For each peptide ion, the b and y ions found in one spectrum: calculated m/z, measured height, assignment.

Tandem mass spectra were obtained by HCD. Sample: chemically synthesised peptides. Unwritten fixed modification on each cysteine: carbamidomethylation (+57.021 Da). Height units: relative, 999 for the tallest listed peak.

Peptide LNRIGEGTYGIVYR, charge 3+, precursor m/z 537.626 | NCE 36
175.119	186	y1
228.134	16	b2
338.182	159	y2
384.235	87	b3
385.713	6	y6(2+)
421.230	15	b8(2+)
437.251	444	y3
497.319	30	b4
550.335	205	y4
554.341	44	b5
607.356	999	y5
614.322	5	y11(2+)
683.383	137	b6
692.373	31	y12(2+)
740.405	163	b7
749.394	90	y13(2+)
770.420	326	y6
841.453	185	b8
871.467	21	y7
928.489	31	y8
1004.516	17	b9
1061.537	91	b10
1114.553	6	y10

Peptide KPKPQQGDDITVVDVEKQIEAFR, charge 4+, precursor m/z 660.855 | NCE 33
175.119	198	y1
226.155	999	b2
322.187	45	y2
382.208	79	y6(2+)
393.224	272	y3
445.242	28	y11(3+)
446.256	237	y7(2+)
510.777	90	y8(2+)
522.267	338	y4
554.293	31	b10(2+)
560.311	321	y9(2+)
604.817	76	b11(2+)
617.825	255	y10(2+)
635.351	407	y5
654.351	87	b12(2+)
667.359	381	y11(2+)
716.893	144	y12(2+)
761.399	113	b14(2+)
763.410	614	y6
767.417	118	y13(2+)
891.505	339	y7
1020.547	319	y8
1119.616	132	y9
1234.643	270	y10
1333.711	187	y11

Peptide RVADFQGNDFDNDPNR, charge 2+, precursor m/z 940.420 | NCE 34
175.119	198	y1
386.215	999	y3
442.241	210	b4
615.284	101	y5
877.380	101	y7
1003.459	113	b9
1265.555	114	b11
1438.598	128	y12
1494.624	368	b13

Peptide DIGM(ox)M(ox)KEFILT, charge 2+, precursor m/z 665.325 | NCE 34
120.066	708	y1
229.118	474	b2
233.150	999	y2
286.140	242	b3
419.178	235	b7(2+)
433.175	142	b4
492.712	290	b8(2+)
549.254	72	b9(2+)
580.211	113	b5
708.305	53	b6
750.440	41	y6
837.348	397	b7
984.417	857	b8
1097.501	472	b9
1101.532	45	y9

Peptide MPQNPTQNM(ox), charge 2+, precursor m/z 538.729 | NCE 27
166.053	999	y1
229.101	18	b2
280.096	377	y2
357.159	59	b3
408.155	35	y3
471.202	309	b4
568.255	27	b5
606.255	105	y5
669.302	179	b6
797.361	225	b7

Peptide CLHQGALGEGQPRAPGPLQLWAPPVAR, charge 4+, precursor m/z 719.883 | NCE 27
175.119	183	y1
221.642	29	y4(2+)
270.169	280	y5(2+)
398.727	58	y7(2+)
411.181	39	b3
442.277	95	y4
483.727	48	b9(2+)
539.240	46	b4
539.330	999	y5
576.267	123	b11(2+)
610.367	609	y6
613.981	35	b18(3+)
656.667	55	b19(3+)
667.298	57	b6
694.362	89	b20(3+)
738.362	90	b14(2+)
756.388	67	b21(3+)
780.067	67	b22(3+)
780.382	123	b7
796.446	575	y7
815.399	519	b16(2+)
837.404	58	b8
909.531	196	y8
920.468	416	b18(2+)
966.446	104	b9
984.497	712	b19(2+)
1020.560	30	y19(2+)
1037.589	36	y9
1041.039	342	b20(2+)
1151.526	87	b11
1169.597	45	b22(2+)

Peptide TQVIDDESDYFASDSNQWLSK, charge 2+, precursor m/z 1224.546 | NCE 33
147.113	92	y1
230.114	999	b2
234.145	141	y2
329.182	432	b3
347.229	83	y3
442.266	26	b4
533.308	154	y4
661.367	28	y5
775.410	25	y6
862.442	115	y7
977.469	39	y8
1064.501	195	y9
1135.538	188	y10
1282.606	107	y11
1445.670	84	y12
1560.697	34	y13
1647.729	42	y14

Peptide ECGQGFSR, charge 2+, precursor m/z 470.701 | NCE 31
175.119	195	y1
262.151	306	y2
290.081	64	b2
406.179	82	y7(2+)
409.219	183	y3
466.241	915	y4
594.299	170	y5
651.321	999	y6
811.352	29	y7

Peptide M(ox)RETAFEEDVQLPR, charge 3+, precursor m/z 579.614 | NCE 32
175.119	239	y1
272.172	539	y2
303.139	21	b5(2+)
306.695	31	y5(2+)
376.673	21	b6(2+)
385.256	492	y3
433.186	28	b3
441.195	98	b7(2+)
505.716	25	b8(2+)
513.314	999	y4
534.234	144	b4
563.229	80	b9(2+)
605.271	899	b5
612.383	561	y5
727.410	610	y6
752.340	699	b6
856.452	527	y7
881.382	345	b7
985.495	198	y8
1010.425	62	b8
1125.452	344	b9
1224.520	34	b10

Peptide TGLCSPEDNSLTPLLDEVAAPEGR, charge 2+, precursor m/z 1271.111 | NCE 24
159.076	2	b2
175.119	21	y1
232.140	81	y2
272.160	22	b3
361.183	12	y3
432.191	46	b4
458.236	999	y4
519.223	80	b5
529.273	320	y5
600.310	285	y6
616.276	7	b6
699.378	79	y7
745.319	33	b7
828.421	85	y8
860.345	68	b8
943.448	154	y9
974.388	44	b9
1012.003	151	y19(2+)
1055.519	65	y20(2+)
1056.532	109	y10
1061.420	41	b10
1135.534	28	y21(2+)
1169.616	15	y11
1174.505	88	b11
1192.076	16	y22(2+)
1220.587	4	y23(2+)
1266.669	673	y12
1275.552	217	b12
1367.717	224	y13
1372.605	3	b13
1480.801	52	y14
1485.689	21	b14
1567.833	48	y15
1598.773	25	b15
1681.875	37	y16
1713.800	14	b16
1796.902	19	y17
1842.843	9	b17
1925.945	8	y18
1941.911	26	b18

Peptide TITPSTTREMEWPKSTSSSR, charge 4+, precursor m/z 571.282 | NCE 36
175.119	208	y1
215.139	541	b2
376.698	51	y7(2+)
425.225	346	y8(2+)
436.215	39	y4
494.259	34	b9(2+)
518.265	123	y9(2+)
537.263	222	y5
624.295	999	y6
624.300	999	b11(2+)
656.314	461	y17(3+)
689.997	207	y18(3+)
752.390	302	y7
849.442	624	y8
891.926	56	y15(2+)
935.442	254	y16(2+)
983.968	54	y17(2+)

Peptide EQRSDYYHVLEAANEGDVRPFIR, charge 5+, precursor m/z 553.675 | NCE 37
175.119	207	y1
344.716	91	y5(2+)
394.250	999	y6(2+)
451.764	121	y7(2+)
480.275	288	y8(2+)
532.324	256	y4
540.231	536	b8(2+)
544.796	154	y9(2+)
589.765	311	b9(2+)
601.817	302	y10(2+)
616.269	76	b5
646.307	165	b10(2+)
710.828	229	b11(2+)
746.347	80	b12(2+)
779.332	61	b6
942.395	328	b7